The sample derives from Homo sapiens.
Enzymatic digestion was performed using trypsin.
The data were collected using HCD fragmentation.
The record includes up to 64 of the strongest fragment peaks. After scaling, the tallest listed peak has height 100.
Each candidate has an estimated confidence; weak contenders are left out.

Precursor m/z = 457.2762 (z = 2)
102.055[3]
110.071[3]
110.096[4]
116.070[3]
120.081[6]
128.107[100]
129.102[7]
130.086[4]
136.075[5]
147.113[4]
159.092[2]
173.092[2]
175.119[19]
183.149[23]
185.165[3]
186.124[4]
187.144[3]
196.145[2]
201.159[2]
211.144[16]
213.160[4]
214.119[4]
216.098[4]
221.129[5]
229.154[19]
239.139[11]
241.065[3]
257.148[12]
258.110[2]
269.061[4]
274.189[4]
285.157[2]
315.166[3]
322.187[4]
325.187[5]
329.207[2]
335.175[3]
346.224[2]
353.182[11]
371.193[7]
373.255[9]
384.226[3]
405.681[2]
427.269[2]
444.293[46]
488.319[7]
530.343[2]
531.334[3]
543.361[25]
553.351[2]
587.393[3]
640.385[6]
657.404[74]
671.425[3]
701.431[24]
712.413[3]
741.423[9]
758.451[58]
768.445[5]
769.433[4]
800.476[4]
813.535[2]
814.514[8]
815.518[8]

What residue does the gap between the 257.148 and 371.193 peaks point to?
A gap of 114.045 fits asparagine (N), residue mass 114.043.

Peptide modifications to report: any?
Yes, the peptide has acetylation on the N-terminus.

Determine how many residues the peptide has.
8 residues.

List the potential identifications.
[Acetyl]-LTNVAVVR
Est. probability: 0.99
Other contenders: none

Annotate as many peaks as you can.
128.107 a1, 657.404 y6, 758.451 y7, 444.293 y4, 543.361 y5, 175.119 y1, 229.154 a2, 257.148 b2, 239.139 b2-H2O, 353.182 b3-H2O, 373.255 y3, 741.423 y7-NH3, 371.193 b3, 214.119 int(NV), 186.124 int(NV-CO), 216.098 int(TN), 274.189 y2, 315.166 int(TNV), 384.226 int(NVAV), 427.269 y4-NH3, 285.157 int(NVA), 329.207 y6(2+)
Further peaks fit a co-eluting peptide: PLNVTVIR (2+), giving 211.144 b2, 325.187 b3, 488.319 y4, 701.431 y6, 814.514 y7